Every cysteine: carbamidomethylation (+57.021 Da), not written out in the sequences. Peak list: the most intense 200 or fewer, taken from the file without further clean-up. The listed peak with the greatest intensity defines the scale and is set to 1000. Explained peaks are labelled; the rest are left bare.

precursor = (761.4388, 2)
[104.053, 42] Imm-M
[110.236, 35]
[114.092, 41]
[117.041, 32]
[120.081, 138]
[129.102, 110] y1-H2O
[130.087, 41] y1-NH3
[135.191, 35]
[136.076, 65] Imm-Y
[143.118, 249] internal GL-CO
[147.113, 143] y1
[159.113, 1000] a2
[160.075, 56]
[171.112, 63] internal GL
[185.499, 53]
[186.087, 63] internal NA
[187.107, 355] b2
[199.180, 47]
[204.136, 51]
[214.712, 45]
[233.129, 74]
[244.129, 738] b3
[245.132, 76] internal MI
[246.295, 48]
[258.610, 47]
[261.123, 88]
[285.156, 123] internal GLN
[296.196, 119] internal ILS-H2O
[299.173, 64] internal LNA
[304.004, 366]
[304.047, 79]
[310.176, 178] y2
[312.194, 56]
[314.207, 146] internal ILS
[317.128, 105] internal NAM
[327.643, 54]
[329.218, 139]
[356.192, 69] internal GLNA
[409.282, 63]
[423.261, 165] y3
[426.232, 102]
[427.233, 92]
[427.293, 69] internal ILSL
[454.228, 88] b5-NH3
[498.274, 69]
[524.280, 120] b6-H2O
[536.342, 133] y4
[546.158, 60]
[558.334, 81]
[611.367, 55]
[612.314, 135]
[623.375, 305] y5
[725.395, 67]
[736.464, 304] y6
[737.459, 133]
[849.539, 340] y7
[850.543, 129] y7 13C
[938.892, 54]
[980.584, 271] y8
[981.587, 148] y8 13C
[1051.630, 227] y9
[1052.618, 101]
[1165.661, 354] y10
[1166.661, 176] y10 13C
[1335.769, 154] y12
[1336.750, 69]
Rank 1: SVGLNAMILSLLYK (prob. 0.99)
Modifications: none
Formula: C70H120N16O19S
Calculated monoisotopic mass: 1520.8636 Da
Precursor error: -0.4 ppm
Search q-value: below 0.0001
Measured neutral mass: 1520.863 Da
Order taken from the database: S1-V2

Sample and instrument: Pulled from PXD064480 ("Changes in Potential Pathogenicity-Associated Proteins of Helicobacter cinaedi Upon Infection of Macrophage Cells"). Sample organism: Helicobacter cinaedi CCUG 18818 = ATCC BAA-847. Proteome of Helicobacter cinaedi strain BAA-847 was profiled under standard culture conditions and after 24 h infection of M1-type macrophages derived from donor blood, to find proteins linked to pathogenicity and foam cell formation. Peptides were produced with trypsin as the protease. Mass spectrometer used: Q Exactive HF.